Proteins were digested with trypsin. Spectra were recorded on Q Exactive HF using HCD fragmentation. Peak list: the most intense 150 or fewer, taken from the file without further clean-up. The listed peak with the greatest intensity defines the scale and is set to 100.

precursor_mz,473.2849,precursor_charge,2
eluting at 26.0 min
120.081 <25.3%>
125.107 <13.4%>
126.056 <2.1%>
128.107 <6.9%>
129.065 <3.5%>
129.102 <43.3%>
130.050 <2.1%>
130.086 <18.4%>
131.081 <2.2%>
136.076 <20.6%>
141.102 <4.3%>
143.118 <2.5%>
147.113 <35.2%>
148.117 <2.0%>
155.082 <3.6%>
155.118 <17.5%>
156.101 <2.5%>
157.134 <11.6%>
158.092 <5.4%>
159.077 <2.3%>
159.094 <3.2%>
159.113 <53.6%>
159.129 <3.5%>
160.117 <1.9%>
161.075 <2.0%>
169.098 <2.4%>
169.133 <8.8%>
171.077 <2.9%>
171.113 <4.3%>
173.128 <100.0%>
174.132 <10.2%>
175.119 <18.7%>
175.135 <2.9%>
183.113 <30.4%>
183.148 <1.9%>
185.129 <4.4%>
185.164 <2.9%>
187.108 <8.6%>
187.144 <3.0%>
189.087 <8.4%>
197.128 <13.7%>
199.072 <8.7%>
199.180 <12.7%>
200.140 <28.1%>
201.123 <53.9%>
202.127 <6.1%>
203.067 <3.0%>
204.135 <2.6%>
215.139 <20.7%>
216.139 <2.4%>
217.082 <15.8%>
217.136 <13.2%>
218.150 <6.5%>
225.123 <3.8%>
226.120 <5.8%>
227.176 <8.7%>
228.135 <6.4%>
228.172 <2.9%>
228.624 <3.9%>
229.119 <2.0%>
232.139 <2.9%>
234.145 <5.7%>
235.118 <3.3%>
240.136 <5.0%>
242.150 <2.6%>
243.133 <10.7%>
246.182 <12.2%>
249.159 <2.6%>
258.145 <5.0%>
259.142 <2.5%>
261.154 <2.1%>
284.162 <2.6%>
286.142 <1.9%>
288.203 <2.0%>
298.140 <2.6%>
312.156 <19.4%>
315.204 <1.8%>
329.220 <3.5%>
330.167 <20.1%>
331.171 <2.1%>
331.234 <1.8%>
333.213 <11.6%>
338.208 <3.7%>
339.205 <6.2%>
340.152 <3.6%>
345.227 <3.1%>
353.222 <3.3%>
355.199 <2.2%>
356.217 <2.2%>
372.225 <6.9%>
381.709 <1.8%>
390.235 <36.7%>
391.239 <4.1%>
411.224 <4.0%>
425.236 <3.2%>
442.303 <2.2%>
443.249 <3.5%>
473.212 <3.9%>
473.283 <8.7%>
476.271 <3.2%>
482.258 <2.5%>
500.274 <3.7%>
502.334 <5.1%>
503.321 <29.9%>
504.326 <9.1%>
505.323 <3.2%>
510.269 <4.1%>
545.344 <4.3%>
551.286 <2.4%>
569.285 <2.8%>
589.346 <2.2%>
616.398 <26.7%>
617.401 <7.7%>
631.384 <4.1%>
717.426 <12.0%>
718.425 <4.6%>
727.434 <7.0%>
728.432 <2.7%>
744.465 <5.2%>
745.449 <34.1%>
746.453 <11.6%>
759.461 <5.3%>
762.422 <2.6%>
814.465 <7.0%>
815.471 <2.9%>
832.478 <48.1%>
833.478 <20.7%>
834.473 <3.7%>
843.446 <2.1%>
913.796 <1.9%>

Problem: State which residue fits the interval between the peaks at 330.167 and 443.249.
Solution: With a residue mass of 113.084, leucine or isoleucine (L/I) matches the gap of 113.082.

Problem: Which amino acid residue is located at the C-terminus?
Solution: Lysine, K.

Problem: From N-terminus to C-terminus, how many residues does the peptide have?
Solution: Peptide length = 9 residues.

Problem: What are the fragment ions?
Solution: 147.113: y1, 246.182: y2, 333.213: y3, 390.235: y4, 503.321: y5, 616.398: y6, 745.449: y7, 832.478: y8, 201.123: b2, 330.167: b3, 443.249: b4, 129.102: y1-H2O, 130.086: y1-NH3, 228.172: y2-H2O, 315.204: y3-H2O, 372.225: y4-H2O, 187.108: y4-NH3++, 727.434: y7-H2O, 814.465: y8-H2O, 183.113: b2-H2O, 312.156: b3-H2O, 425.236: b4-H2O, 173.128: a2, 473.283: precursor++, 143.118: internal-LG-CO, 171.113: internal-LG, 189.087: internal-SE-CO, 199.072: internal-SE-H2O, 199.180: internal-LL-CO, 215.139: internal-EL-CO, 217.082: internal-SE, 225.123: internal-EL-H2O, 227.176: internal-LL, 240.136: internal-LGS-H2O, 243.133: internal-EL, 258.145: internal-LGS, 338.208: internal-ELL-H2O, 356.217: internal-ELL, 148.117: y1 isotope, 174.132: a2 isotope, 175.135: a2 2nd isotope, 202.127: b2 isotope, 216.139: internal-EL-CO isotope, 331.171: b3 isotope, 391.239: y4 isotope, 504.326: y5 isotope, 617.401: y6 isotope, 728.432: y7-H2O isotope, 746.453: y7 isotope, 815.471: y8-H2O isotope, 833.478: y8 isotope

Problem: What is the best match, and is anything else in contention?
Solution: LSELLGSVK (prob. 99%)

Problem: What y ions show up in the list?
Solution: y1, y2, y3, y4, y5, y6, y7 and y8.

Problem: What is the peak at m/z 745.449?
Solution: That's y7 at m/z 745.449, in other words the last 7 residues (ELLGSVK), charge 1+.